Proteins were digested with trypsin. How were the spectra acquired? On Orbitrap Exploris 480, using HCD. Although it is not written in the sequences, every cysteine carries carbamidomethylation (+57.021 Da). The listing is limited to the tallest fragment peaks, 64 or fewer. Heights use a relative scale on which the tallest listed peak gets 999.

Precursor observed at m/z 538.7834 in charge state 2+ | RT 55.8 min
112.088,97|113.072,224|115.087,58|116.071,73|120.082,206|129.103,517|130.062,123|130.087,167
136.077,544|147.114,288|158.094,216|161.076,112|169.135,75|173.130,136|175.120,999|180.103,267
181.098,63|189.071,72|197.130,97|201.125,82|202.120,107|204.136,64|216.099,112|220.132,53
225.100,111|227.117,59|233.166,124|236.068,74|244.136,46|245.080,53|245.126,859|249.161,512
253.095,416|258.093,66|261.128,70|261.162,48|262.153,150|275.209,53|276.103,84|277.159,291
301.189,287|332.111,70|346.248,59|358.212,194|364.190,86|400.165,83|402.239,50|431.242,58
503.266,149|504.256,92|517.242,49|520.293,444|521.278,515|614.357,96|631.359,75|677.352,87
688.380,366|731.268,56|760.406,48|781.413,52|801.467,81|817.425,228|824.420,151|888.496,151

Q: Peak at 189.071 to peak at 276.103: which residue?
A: A gap of 87.032 fits serine (S), residue mass 87.032.

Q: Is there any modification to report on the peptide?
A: The answer is no.

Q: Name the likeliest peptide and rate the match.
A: GMSLGSQLQR
Match probability: 0.99
Lower-ranked matches: nothing close

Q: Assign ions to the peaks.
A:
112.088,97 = imm. R-17|113.072,224 = unknown|115.087,58 = unknown|116.071,73 = unknown|120.082,206 = unknown|129.103,517 = unknown|130.062,123 = unknown|130.087,167 = unknown
136.077,544 = unknown|147.114,288 = unknown|158.094,216 = y1-17|161.076,112 = a2|169.135,75 = unknown|173.130,136 = unknown|175.120,999 = y1|180.103,267 = unknown
181.098,63 = unknown|189.071,72 = b2|197.130,97 = unknown|201.125,82 = unknown|202.120,107 = unknown|204.136,64 = unknown|216.099,112 = unknown|220.132,53 = unknown
225.100,111 = unknown|227.117,59 = unknown|233.166,124 = unknown|236.068,74 = unknown|244.136,46 = unknown|245.080,53 = unknown|245.126,859 = unknown|249.161,512 = unknown
253.095,416 = unknown|258.093,66 = b3-18|261.128,70 = unknown|261.162,48 = unknown|262.153,150 = unknown|275.209,53 = unknown|276.103,84 = b3|277.159,291 = unknown
301.189,287 = unknown|332.111,70 = unknown|346.248,59 = unknown|358.212,194 = unknown|364.190,86 = unknown|400.165,83 = unknown|402.239,50 = unknown|431.242,58 = unknown
503.266,149 = unknown|504.256,92 = unknown|517.242,49 = unknown|520.293,444 = unknown|521.278,515 = unknown|614.357,96 = unknown|631.359,75 = y5|677.352,87 = unknown
688.380,366 = y6|731.268,56 = unknown|760.406,48 = unknown|781.413,52 = unknown|801.467,81 = y7|817.425,228 = unknown|824.420,151 = unknown|888.496,151 = y8
Apparently also in the isolation window: IM(+15.99)GPNFTPGK/2 at m/z 539.28, with y1 at 147.114 | y2 at 204.136 | b2 at 261.128 | y3 at 301.189 | y4 at 402.239 | y7 at 760.406 | y8 at 817.425